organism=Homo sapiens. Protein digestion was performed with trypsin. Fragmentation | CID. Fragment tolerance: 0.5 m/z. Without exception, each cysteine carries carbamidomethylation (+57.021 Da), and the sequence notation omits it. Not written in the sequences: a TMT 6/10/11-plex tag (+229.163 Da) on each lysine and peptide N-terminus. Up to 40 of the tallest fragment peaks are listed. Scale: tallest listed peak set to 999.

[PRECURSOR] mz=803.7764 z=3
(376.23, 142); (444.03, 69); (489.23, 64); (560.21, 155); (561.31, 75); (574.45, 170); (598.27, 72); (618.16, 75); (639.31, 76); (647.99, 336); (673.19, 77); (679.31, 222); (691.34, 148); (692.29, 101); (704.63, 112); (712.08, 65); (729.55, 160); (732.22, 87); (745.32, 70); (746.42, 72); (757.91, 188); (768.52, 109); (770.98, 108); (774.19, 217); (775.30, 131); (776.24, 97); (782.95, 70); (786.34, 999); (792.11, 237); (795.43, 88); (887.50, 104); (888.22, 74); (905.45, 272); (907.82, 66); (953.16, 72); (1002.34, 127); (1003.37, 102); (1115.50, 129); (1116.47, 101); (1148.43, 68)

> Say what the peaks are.
y4 at 560.21 | y5 +L at 673.19 | y6 +T at 774.19 | y7 +L at 887.50 | y8 +D at 1002.34 | y9 +L at 1115.50 | b4 at 691.34 | b5 +T at 792.11 | b6 +I at 905.45 | b8(2+) +NQ at 574.45 | b9(2+) +F at 647.99 | b10(2+) +L at 704.63 | y4 13C at 561.31 | y6 13C at 775.30 | y8 13C at 1003.37 | y9 13C at 1116.47

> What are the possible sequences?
{"SVFQTINQFLDLTLFTHR": "99%"}

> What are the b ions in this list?
b4, b5, b6, b8, b9 and b10.

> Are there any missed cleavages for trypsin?
None were missed.

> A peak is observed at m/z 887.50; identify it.
m/z 887.50 represents y7, namely the last 7 residues (LTLFTHR), charge 1+.

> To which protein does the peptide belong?
Monocarboxylate transporter 1 (SLC16A1, P53985), residues 244 to 261.